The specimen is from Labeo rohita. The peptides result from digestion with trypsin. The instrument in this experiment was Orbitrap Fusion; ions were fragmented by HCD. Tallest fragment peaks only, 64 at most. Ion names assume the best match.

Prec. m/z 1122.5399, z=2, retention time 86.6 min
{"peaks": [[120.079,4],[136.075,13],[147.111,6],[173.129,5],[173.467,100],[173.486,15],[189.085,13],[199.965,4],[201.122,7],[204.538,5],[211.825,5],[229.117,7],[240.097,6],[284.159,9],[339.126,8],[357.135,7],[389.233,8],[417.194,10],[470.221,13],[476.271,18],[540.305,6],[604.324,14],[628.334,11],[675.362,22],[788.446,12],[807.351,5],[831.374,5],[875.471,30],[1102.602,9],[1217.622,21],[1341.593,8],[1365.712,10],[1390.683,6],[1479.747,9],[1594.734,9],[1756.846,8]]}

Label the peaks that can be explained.
y1 +K = 147.111; y3 +LE = 389.233; y4 +S = 476.271; y5 +Q = 604.324; y6 +A = 675.362; y7 +L = 788.446; y8 +S = 875.471; y10 +NI = 1102.602; y11 +D = 1217.622; y15 = 1756.846; b2 +TS = 189.085; b4 +ID = 417.194; b3-H2O = 284.159; b5-H2O = 470.221; internal-SI-CO = 173.129; internal-SI = 201.122; internal-ID = 229.117; imm. F = 120.079; imm. Y = 136.075

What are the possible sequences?
#1 TSIDAYDNFDNISLAQSLEK, 99%

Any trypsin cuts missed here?
No missed sites.